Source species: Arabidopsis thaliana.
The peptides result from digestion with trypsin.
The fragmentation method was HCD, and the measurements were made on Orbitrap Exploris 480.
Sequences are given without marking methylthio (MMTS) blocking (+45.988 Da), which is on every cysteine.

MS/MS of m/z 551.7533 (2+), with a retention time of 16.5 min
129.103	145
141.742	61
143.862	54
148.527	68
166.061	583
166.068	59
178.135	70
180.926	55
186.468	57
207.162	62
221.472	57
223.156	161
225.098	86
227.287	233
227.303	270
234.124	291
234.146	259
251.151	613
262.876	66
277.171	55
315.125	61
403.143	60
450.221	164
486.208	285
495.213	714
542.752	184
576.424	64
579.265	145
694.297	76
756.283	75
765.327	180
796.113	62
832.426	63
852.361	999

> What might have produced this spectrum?
1. IHSADESESK (confident, 99%)

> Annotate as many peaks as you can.
129.103 -> y1-H2O, 223.156 -> a2, 225.098 -> int. HS, 234.146 -> y2, 251.151 -> b2, 450.221 -> y4, 486.208 -> y9-H2O 2+, 495.213 -> y9 2+, 542.752 -> precursor-H2O 2+, 579.265 -> y5, 694.297 -> y6, 765.327 -> y7, 852.361 -> y8

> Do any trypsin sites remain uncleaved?
Zero.

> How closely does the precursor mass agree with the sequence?
The m/z calculates to 551.7542, so the error is -1.6 ppm.